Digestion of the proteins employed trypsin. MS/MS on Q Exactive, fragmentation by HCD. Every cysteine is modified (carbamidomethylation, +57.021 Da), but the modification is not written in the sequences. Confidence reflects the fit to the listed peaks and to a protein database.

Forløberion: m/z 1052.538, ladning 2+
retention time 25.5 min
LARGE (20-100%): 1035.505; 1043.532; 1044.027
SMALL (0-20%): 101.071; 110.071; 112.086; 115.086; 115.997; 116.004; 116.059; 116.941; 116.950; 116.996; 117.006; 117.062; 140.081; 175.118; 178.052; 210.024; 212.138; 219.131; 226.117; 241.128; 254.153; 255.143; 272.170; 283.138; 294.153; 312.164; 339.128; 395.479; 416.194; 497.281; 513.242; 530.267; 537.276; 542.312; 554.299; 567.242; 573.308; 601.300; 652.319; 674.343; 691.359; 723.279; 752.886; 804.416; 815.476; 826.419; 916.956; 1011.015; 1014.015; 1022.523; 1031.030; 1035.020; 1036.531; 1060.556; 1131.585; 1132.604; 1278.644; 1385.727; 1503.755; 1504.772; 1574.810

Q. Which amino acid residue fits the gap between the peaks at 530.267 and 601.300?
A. Spacing 71.033 -> alanine (A), residue mass 71.037.

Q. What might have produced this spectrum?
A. QGSTRAPQFAGGGVVHGPQPR, probability 99%

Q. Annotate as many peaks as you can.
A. 101.07 a1; 110.07 immonium H; 112.09 immonium R-NH3; 175.12 y1; 226.12 int. PQ; 255.14 y2-NH3; 272.17 y2; 283.14 int. GPQ; 294.15 int. VHG; 497.28 y4; 513.24 b5-NH3; 530.27 b5; 537.28 y5-NH3; 554.30 y5; 573.31 a6; 601.30 b6; 691.36 y6; 826.42 b8; 916.96 b19++; 1043.53 parent-H2O++; 1044.03 parent-NH3++; 1060.56 y11; 1131.59 y12; 1278.64 y13; 1503.76 y15; 1504.77 y15 M+1; 1574.81 y16

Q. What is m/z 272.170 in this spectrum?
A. m/z 272.170 is labelled y2, which refers to the last 2 residues (PR), charge 1+.

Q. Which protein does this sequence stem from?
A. Large ribosomal subunit protein uL4 (rplD, Q9L0D9), residues 76 to 96.